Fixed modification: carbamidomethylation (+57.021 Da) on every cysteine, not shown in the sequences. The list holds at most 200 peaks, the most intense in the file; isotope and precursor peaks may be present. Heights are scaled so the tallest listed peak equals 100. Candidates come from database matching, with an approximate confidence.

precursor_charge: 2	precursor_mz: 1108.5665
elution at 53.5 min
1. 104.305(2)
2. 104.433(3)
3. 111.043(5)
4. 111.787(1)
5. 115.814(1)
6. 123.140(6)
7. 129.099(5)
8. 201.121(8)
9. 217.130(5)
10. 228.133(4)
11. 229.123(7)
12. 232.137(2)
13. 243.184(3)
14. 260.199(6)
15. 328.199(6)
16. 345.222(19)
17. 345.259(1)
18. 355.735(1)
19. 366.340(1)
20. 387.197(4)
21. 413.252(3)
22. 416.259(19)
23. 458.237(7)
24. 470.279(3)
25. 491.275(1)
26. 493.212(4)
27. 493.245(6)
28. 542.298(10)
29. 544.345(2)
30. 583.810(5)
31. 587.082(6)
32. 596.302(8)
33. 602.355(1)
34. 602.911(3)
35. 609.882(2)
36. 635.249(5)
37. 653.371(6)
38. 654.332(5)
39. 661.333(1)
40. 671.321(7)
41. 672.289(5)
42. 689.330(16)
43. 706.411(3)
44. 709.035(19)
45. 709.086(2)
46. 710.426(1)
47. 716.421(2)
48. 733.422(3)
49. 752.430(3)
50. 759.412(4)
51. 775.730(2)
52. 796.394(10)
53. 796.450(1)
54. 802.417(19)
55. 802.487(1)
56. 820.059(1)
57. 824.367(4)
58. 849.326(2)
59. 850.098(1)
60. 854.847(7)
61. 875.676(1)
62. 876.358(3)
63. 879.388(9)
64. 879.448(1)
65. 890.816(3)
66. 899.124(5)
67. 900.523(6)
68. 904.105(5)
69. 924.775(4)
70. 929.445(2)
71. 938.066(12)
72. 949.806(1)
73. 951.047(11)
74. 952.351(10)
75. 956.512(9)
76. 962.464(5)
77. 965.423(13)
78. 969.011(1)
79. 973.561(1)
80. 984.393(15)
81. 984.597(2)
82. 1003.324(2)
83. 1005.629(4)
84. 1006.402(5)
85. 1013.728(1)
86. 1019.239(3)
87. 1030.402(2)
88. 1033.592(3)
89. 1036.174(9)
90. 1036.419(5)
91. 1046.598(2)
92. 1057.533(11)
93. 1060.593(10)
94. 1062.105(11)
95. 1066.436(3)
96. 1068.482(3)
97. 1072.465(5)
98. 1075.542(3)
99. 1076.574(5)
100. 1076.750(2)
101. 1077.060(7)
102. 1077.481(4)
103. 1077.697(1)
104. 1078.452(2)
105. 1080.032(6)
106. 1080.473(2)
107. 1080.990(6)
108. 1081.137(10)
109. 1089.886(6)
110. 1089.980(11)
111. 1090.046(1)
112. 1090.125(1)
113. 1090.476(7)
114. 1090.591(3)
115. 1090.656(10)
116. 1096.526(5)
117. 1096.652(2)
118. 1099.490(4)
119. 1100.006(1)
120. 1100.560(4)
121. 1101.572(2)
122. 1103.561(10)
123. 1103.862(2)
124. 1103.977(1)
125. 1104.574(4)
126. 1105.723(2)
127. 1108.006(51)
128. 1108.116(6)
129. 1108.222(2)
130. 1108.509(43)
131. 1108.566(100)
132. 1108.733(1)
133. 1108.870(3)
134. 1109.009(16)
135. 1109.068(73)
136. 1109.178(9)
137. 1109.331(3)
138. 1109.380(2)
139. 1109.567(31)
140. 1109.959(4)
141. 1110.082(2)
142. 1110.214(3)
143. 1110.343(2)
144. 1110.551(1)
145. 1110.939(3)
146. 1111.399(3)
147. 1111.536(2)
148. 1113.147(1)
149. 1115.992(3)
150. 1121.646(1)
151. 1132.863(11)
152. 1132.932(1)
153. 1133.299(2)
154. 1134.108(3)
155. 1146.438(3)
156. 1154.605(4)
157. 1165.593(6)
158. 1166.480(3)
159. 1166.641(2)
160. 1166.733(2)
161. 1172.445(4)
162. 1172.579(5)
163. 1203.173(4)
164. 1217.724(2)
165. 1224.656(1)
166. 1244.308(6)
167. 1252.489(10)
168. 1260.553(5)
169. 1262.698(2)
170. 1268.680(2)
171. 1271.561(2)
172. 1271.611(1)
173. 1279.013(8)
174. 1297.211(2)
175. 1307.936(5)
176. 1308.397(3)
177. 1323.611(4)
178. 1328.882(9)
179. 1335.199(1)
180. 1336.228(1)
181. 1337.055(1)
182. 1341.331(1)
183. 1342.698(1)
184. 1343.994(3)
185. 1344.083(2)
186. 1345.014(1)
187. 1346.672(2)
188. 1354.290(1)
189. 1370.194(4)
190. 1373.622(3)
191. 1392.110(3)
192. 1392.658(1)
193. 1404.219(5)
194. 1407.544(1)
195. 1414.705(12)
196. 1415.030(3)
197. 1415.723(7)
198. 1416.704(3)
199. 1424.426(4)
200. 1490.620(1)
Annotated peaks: y2 +GR 232.14 | y3 +I 345.22 | y4 +A 416.26 | y9 1103.56 | y12 +PDV 1414.71 | b5 542.30 | b6 +M[Oxidation] 689.33 | b7 +I 802.42 | y3-NH3 328.20 | b6-H2O 671.32 | a6 661.33 | p++ 1108.57 | y9 isotope 1104.57
Peptide call: LPVMTM[Oxidation]IPDVDCLLWAIGR
Match confidence: fairly confident, 85%
Next best: LPVM[Oxidation]TMIPDVDCLLWAIGR (doubtful, 5%)
The site of the modification is ambiguous.
Monoisotopic mass: 2215.1203 Da; Precursor mass error: -0.9 ppm; Intensity explained: 19%; Cleavages seen: 7 of 18; From protein: Glutathione reductase, mitochondrial (GSR, P00390); Location: 317-335; Protein's organism: Homo sapiens; Observed mass: 2215.118 Da; Residues whose order the peaks leave open: L1-T5, P8-V10, D11-W15, G18-R19

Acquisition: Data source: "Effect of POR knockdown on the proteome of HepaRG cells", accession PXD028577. The sample was sourced from Homo sapiens. Sample details: strain: HepaRG; material: differentiated HepaRG cells. The enzyme used for digestion was trypsin. The peptides were measured on 6550 iFunnel Q-TOF LC/MS.